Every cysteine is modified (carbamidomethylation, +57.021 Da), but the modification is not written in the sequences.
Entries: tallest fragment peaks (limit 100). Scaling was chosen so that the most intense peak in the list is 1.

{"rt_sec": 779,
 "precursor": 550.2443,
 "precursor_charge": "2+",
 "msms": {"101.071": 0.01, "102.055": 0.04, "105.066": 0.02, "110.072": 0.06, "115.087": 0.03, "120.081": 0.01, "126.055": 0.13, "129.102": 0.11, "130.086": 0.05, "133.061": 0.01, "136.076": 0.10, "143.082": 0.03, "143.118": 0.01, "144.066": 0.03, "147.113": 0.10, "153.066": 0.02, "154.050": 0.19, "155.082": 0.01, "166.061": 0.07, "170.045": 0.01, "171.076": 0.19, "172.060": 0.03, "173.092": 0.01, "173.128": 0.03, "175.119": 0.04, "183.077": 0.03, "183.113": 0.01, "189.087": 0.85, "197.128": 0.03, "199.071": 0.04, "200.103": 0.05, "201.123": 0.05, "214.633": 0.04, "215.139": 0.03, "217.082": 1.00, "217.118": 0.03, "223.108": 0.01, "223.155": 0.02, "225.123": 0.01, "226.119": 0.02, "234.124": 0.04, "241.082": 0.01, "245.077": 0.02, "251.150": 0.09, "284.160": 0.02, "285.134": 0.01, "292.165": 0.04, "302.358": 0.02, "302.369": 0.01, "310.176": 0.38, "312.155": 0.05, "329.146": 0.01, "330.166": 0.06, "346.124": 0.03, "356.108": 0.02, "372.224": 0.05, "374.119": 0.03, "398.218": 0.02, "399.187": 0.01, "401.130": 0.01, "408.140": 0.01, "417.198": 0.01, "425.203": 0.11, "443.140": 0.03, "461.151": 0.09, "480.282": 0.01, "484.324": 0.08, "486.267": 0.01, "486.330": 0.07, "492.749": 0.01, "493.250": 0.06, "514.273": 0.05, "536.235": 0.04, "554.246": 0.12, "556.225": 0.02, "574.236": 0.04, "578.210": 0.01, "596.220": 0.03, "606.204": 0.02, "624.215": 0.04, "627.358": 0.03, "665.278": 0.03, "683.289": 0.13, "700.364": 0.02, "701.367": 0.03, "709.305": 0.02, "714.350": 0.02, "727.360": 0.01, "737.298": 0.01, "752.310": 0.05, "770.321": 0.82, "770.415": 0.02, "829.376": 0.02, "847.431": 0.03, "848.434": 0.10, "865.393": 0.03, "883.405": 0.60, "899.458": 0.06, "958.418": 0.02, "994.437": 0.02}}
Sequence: SEISEEDYK 0.99
PTMs: none; Elemental formula: C46H70N10O21; Error: +2.1 ppm; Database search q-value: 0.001; Protein match: Chaperone protein HtpG (htpG, Q5ZVS1); Location: 239-247; Taxon: Legionella pneumophila; Stretches of unproven order: S1-E2
Ions assigned: 102.055 [imm E] | 129.102 [y1-H2O] | 130.086 [y1-NH3] | 136.076 [imm Y] | 147.113 [y1] | 173.128 [int IS-CO] | 183.113 [int IS-H2O] | 189.087 [a2] | 199.071 [b2-H2O] | 201.123 [int IS] | 217.082 [b2] | 245.077 [int ED] | 292.165 [y2-H2O] | 310.176 [y2] | 312.155 [b3-H2O] | 330.166 [b3] | 346.124 [int SEE] | 356.108 [int EED-H2O] | 374.119 [int EED] | 399.187 [b4-H2O] | 408.140 [int EDY] | 417.198 [b4] | 425.203 [y3] | 461.151 [int SEED] | 536.235 [y4-H2O] | 554.246 [y4] | 665.278 [y5-H2O] | 683.289 [y5] | 752.310 [y6-H2O] | 770.321 [y6] | 865.393 [y7-H2O] | 883.405 [y7] | 994.437 [y8-H2O]

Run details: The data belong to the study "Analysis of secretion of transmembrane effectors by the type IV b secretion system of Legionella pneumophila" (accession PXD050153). Source species: Legionella pneumophila. Peptides were produced with trypsin as the protease. Spectra from Q Exactive, fragmentation method HCD.